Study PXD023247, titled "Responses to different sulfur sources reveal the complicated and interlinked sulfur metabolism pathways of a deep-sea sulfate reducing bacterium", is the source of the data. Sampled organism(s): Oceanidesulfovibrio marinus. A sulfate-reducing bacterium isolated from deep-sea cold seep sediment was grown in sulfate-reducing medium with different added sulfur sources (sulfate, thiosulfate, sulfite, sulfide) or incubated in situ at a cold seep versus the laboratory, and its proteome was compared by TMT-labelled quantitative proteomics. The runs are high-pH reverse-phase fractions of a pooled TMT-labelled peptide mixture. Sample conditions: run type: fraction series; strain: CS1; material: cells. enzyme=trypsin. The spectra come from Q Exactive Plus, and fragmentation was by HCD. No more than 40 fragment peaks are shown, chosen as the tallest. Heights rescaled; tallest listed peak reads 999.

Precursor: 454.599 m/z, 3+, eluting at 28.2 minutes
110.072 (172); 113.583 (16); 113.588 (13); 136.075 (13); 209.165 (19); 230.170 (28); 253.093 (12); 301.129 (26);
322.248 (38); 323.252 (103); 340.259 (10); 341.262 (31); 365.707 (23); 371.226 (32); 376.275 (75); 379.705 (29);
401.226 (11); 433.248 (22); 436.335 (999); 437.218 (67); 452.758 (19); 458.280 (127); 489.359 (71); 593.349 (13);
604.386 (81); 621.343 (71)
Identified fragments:
376.275 → y1+ +K[TMT6plex]
489.359 → y2+ +I
604.386 → y3+ +D
371.226 → y4++ +H
452.758 → y5++ +Y
458.280 → b2+ +[TMT6plex]-LD
621.343 → b3+ +Y
379.705 → b4++ +H
437.218 → b5++ +D
593.349 → a3+
110.072 → H immonium
136.075 → Y immonium
230.170 → tag ion
Peptide: [TMT6plex]-LDYHDIK[TMT6plex]
Confidence: confident
Theoretical neutral mass: 1360.7756 Da | Explained intensity: 38% | Measured neutral mass: 1360.775 Da | Residues whose order the peaks leave open: L1-D2